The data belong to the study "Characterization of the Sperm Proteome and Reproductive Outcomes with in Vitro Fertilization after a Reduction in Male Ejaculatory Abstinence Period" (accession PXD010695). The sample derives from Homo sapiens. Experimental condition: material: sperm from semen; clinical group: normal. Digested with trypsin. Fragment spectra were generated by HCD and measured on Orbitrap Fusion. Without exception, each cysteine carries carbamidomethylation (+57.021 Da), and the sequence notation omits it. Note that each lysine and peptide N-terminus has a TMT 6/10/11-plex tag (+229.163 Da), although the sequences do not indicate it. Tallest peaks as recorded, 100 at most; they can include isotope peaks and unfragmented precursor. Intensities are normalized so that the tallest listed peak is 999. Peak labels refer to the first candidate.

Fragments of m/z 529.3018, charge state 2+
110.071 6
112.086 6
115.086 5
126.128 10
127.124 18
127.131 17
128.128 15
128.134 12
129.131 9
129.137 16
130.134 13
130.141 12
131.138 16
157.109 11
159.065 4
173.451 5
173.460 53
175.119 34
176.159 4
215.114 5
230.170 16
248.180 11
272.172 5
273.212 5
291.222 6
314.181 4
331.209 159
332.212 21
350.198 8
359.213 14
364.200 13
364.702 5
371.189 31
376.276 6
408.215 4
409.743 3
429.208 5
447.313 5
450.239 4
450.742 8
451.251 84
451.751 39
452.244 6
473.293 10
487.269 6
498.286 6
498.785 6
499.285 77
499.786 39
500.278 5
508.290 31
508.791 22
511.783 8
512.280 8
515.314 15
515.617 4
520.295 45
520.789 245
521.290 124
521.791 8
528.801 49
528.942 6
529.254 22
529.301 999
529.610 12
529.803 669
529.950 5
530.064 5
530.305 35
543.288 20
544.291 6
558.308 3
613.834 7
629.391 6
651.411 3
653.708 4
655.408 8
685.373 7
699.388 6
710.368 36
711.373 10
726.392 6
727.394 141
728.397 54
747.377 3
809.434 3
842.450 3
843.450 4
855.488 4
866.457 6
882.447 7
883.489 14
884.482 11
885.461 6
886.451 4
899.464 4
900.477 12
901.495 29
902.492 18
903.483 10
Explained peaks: 175.119 is y1, 331.209 is y3, 543.288 is y5, 699.388 is y6, 350.198 is y6++, 359.213 is b1, 515.314 is b2, 727.394 is b4, 364.200 is b4++, 883.489 is b6, 157.109 is y1-H2O, 215.114 is y2-NH3, 314.181 is y3-NH3, 429.208 is y4-NH3, 498.286 is b2-NH3, 710.368 is b4-NH3, 809.434 is b5-NH3, 866.457 is b6-NH3, 855.488 is a6, 520.295 is prec-H2O++, 520.789 is prec-NH3++, 529.301 is prec++, 112.086 is imm. R-NH3, 230.170 is intact tag, 126.128 is tag reporter, 127.124 is tag reporter, 127.131 is tag reporter, 128.128 is tag reporter, 128.134 is tag reporter, 129.131 is tag reporter, 129.137 is tag reporter, 130.134 is tag reporter, 130.141 is tag reporter, 131.138 is tag reporter, 332.212 is y3 isotope, 364.702 is b4++ isotope, 521.290 is prec-NH3++ isotope, 521.791 is prec-NH3++ 2nd isotope, 529.803 is prec++ isotope, 530.305 is prec++ 2nd isotope, 544.291 is y5 isotope, 711.373 is b4-NH3 isotope, 728.397 is b4 isotope
Rank 1: ERPDVGR, 95%
Elemental formula: C41[13C]4H77N14[15N]O14 | Theoretical neutral mass: 1056.5879 Da | Mass error: +1.1 ppm | Share of listed intensity explained: 79% | Measured neutral mass: 1056.589 Da